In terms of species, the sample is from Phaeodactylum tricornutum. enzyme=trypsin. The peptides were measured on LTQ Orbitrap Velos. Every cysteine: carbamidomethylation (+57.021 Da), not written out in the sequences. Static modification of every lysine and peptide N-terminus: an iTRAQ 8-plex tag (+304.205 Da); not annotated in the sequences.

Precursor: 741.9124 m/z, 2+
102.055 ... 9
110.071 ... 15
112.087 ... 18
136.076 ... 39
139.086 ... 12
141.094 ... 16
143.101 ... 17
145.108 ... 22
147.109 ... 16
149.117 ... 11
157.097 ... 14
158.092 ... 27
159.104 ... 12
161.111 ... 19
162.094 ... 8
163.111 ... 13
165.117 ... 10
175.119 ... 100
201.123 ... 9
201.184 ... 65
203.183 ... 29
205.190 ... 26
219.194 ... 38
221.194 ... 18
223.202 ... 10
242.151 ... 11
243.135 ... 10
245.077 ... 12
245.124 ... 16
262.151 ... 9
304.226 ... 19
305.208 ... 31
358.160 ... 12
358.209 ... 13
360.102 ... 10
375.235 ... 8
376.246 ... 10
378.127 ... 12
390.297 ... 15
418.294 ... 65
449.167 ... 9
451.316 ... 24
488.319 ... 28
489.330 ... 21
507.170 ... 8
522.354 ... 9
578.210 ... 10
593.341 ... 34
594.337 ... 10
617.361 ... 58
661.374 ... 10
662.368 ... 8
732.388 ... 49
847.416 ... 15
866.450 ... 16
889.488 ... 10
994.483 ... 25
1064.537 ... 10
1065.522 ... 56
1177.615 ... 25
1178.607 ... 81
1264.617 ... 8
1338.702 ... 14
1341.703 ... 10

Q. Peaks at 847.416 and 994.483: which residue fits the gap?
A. Measured gap 147.067 versus residue mass 147.068: a match to phenylalanine (F).

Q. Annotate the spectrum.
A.
y1 175.119
y2 262.151
y3 375.235
y4 488.319
y5 617.361
y6 732.388
y7 847.416
y8 994.483
y9 1065.522
b1 418.294
b2 489.330
b5 866.450
y1-NH3 158.092
y2-NH3 245.124
y3-NH3 358.209
a1 390.297
int. DEL 358.160
int. DDE 360.102
int. FDD 378.127
int. AFDD 449.167
int. FDDE 507.170
imm(E) 102.055
imm(R-NH3) 112.087

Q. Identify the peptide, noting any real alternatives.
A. LAFDDELLSR, probability 99%